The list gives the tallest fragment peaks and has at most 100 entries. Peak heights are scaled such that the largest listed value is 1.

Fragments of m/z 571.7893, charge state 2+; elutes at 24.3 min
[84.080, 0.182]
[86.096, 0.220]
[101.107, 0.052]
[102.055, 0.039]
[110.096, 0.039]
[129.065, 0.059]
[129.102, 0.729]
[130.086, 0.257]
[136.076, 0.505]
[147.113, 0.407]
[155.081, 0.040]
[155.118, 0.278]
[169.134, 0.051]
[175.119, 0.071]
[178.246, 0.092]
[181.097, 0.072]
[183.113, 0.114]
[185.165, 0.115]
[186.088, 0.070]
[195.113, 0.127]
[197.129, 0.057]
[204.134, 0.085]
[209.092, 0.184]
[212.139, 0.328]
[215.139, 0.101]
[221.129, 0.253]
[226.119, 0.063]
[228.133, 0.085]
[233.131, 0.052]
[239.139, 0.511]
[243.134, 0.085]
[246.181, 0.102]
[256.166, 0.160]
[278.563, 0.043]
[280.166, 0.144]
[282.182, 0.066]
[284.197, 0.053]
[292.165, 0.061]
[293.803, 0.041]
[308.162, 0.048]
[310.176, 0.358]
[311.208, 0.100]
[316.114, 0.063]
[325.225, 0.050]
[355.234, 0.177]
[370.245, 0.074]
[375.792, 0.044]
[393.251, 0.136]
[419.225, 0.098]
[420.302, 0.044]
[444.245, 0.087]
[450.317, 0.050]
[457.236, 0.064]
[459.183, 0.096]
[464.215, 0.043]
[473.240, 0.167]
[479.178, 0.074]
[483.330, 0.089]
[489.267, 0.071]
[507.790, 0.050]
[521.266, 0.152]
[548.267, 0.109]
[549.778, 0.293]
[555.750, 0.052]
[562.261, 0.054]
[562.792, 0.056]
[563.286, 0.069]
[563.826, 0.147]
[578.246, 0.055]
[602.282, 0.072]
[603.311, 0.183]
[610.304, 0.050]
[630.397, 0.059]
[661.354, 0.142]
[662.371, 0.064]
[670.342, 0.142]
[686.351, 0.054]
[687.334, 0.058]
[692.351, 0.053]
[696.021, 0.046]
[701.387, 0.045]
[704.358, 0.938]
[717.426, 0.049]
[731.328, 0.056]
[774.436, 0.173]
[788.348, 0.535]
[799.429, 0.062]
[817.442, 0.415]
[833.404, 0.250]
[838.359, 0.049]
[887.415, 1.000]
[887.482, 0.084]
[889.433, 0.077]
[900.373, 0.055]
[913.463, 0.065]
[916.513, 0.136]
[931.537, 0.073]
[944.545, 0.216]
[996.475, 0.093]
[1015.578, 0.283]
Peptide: (+26)-TKVGEEYYK
Confidence in the match: 0.85
Modifications: an acetaldehyde adduct on the N-terminus | Backbone bonds with an ion: 7 of 8 | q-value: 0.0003 | Observed mass: 1141.564 Da | Order not shown by the fragments: T1-K2
Ion assignments: 84.08 [K-NH3 immonium], 101.11 [K immonium], 102.06 [E immonium], 129.10 [y_1-H2O], 130.09 [y_1-NH3], 136.08 [Y immonium], 147.11 [y_1], 239.14 [b_2-NH3], 256.17 [b_2], 292.17 [y_2-H2O], 310.18 [y_2], 316.11 [int GEE], 355.23 [b_3], 473.24 [y_3], 479.18 [int GEEY], 602.28 [y_4], 670.34 [b_6], 731.33 [y_5], 788.35 [y_6], 833.40 [b_7], 887.42 [y_7], 996.48 [b_8]

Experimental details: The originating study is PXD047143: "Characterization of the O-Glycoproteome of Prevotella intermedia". Organism: Prevotella intermedia ATCC 25611 = DSM 20706. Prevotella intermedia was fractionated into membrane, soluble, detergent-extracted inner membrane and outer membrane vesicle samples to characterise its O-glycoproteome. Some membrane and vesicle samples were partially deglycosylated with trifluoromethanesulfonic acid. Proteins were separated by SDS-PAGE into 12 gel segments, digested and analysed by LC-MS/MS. The sample: strain: ATCC 25611. Protein digestion was performed with trypsin. Measurements were performed with Orbitrap Fusion Lumos as the instrument.